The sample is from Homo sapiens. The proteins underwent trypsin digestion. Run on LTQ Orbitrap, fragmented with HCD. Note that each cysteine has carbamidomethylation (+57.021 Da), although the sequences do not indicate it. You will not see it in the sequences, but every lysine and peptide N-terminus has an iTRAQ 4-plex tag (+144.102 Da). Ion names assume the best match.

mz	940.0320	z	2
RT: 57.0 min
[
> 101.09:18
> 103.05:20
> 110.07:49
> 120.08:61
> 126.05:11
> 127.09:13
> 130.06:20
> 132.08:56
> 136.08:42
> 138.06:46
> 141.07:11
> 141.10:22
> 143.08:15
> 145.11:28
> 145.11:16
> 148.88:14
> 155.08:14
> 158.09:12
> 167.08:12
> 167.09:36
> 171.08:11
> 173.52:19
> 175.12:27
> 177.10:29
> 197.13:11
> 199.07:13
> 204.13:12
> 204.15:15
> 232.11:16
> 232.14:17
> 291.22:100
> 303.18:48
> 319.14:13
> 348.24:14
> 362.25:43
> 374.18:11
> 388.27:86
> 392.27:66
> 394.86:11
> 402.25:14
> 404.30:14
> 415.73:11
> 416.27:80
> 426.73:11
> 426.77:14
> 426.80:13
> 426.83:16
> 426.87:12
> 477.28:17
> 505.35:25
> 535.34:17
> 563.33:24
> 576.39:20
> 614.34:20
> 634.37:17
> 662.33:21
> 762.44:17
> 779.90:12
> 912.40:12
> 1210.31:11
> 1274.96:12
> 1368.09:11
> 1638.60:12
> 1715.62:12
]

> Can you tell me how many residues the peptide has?
Length: 15 residues.

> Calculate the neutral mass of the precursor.
1878.049 Da, which is the difference m/z − 1.00728 multiplied by 2.

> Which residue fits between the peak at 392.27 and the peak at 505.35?
The gap amounts to 113.08; the matching residue is leucine or isoleucine (L/I) at residue mass 113.08.

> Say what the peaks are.
y1 +K at 291.22, y2 +T at 392.27, y3 +I at 505.35, y4 +A at 576.39, b1 +S at 232.14, b2 +A at 303.18, b3 +L at 416.27, b4 +F at 563.33, b5 +A at 634.37, b6 +Q at 762.44, y10-H2O 2+ at 614.34, a1 at 204.15, a3 at 388.27, a4 at 535.34, imm(F) at 120.08, whole tag at 145.11

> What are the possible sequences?
SALFAQLNQGEAITK
Conf.: 99%

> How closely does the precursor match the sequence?
Theoretical m/z = 940.0300, thus error = +2.1 ppm.

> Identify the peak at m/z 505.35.
m/z 505.35 represents y3, namely the last 3 residues (ITK), charge 1+.

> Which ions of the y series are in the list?
y1, y2, y3 and y4.